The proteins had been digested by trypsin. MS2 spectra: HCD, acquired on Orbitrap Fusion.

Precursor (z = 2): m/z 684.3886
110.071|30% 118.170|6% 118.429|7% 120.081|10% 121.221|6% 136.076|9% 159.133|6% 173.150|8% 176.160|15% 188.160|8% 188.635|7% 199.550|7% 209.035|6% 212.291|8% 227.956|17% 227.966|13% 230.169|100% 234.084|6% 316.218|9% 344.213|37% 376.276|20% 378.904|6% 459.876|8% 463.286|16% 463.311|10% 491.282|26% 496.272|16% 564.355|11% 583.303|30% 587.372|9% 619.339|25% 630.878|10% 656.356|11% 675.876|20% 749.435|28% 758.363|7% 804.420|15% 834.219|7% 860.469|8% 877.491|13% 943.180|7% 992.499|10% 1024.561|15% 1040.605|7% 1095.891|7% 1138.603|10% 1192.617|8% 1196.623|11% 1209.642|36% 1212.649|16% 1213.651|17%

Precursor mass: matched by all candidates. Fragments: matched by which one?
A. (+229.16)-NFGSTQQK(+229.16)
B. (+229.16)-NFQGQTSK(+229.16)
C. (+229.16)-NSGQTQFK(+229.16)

B.

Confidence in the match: firm, 99%
Matched peaks: 376.276 is y1, 463.311 is y2, 564.355 is y3, 749.435 is y5, 877.491 is y6, 1024.561 is y7, 344.213 is b1, 491.282 is b2, 619.339 is b3, 804.420 is b5, 992.499 is b7, 860.469 is y6-NH3, 316.218 is a1, 463.286 is a2, 675.876 is prec-NH3 2+, 120.081 is immonium F, 230.169 is whole tag